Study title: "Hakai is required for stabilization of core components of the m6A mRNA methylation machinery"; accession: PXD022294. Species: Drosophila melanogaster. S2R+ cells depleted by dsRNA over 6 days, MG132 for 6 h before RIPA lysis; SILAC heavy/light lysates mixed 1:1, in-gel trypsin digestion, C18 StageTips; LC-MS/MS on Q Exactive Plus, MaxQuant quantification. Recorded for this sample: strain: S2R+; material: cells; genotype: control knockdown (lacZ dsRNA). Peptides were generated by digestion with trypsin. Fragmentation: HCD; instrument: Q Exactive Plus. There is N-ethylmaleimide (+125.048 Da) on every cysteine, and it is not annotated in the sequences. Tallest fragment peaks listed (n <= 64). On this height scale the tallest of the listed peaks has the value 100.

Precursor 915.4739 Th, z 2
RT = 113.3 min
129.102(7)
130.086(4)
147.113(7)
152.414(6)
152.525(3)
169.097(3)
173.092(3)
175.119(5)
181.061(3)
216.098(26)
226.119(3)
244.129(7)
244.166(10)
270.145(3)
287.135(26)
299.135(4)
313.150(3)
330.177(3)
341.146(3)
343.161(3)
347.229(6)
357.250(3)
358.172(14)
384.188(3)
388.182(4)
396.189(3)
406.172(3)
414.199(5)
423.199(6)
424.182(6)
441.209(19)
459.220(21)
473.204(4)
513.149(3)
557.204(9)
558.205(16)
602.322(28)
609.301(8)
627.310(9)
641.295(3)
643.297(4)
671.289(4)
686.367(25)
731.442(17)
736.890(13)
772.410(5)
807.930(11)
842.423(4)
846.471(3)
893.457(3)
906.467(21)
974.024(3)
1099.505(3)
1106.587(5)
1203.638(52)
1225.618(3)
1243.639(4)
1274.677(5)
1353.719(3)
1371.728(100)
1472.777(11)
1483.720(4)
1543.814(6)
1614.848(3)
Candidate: SQAATPAPPYDLRDSIK
ID confidence: near certain, 99%
Also possible: nothing close
PTMs: none; Chemical formula: C80H128N22O27; Calculated monoisotopic mass: 1828.9319 Da; Intensity explained: 81%; Bond coverage: 11 of 16; Organism: Drosophila melanogaster; Neutral mass: 1828.933 Da; Order not fixed by the main ion series: S1-Q2, P9-Y10, L12-D14, S15-I16
Assigned peaks:
mz,ion
129.102,y1-H2O
130.086,y1-NH3
147.113,y1
169.097,internal PA
173.092,internal AT
216.098,b2
226.119,internal AAT-H2O
244.129,internal AAT
270.145,internal ATP
287.135,b3
330.177,a4
341.146,b4-NH3
347.229,y3
358.172,b4
441.209,b5-H2O
459.220,b5
473.204,internal PPYD
602.322,y10++
609.301,b7-H2O
627.310,b7
641.295,internal PAPPYD
686.367,y12++
731.442,y6
736.890,y13++
772.410,y14++
807.930,y15++
842.423,b16++
846.471,y7
906.467,p-H2O++
1099.505,b11
1106.587,y9
1203.638,y10
1274.677,y11
1353.719,y12-H2O
1371.728,y12
1472.777,y13
1483.720,b14
1543.814,y14
1614.848,y15